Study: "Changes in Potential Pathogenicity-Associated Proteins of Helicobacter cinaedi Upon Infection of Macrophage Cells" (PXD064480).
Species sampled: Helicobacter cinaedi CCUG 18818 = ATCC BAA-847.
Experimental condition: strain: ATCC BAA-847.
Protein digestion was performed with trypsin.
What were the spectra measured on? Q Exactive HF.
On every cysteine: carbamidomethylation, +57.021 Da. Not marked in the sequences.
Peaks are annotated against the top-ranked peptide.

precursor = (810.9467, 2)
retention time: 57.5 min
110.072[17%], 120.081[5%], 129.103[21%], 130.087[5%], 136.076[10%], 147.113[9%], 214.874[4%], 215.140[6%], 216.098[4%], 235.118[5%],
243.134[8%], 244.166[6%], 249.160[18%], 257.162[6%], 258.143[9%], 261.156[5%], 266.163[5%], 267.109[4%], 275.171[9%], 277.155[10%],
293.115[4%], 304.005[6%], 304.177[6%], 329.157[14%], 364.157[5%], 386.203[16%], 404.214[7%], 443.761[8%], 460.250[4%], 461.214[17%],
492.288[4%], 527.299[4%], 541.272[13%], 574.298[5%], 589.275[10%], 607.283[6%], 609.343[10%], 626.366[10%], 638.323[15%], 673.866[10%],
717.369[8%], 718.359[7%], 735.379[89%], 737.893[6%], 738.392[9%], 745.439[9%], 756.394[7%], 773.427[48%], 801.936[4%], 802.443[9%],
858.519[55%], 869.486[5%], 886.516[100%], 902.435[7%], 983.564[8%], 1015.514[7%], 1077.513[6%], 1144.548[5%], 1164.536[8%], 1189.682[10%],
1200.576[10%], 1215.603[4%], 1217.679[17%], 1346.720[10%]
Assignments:
147.113,y1 +K
275.171,y2 +Q
404.214,y3 +E
541.272,y4 +H
638.323,y5 +P
735.379,y6 +P
329.157,b3 +RGD
626.366,b6 +VVV
773.427,b7 +F
886.516,b8 +I
443.761,b8^2+
983.564,b9 +P
492.288,b9^2+
1217.679,b11 +PH
609.343,b11^2+
1346.720,b12 +E
673.866,b12^2+
737.893,b13^2+ +Q
129.103,y1-H2O
130.087,y1-NH3
257.162,y2-H2O
258.143,y2-NH3
386.203,y3-H2O
717.369,y6-H2O
869.486,b8-NH3
745.439,a7
858.519,a8
1189.682,a11
801.936,prec-H2O^2+
235.118,internal-PH
267.109,internal-HE
461.214,internal-PPHE
589.275,internal-PPHEQ
110.072,imm. H
120.081,imm. F
738.392,b13^2+ 13C
Best hit: RGDVVVFIPPHEQK
Conf.: 99%
Other contenders: none
Precursor mass error: +0.3 ppm | Explained intensity: 76% | Measured neutral mass: 1619.879 Da | Residues whose order the peaks leave open: R1-D3
Apparently also in the isolation window: LYEAELEAQNAQNK [z=2] - y2 261.156, b2 277.155, y4 460.250, y5 574.298, y8 902.435, y9 1015.514, y11 1215.603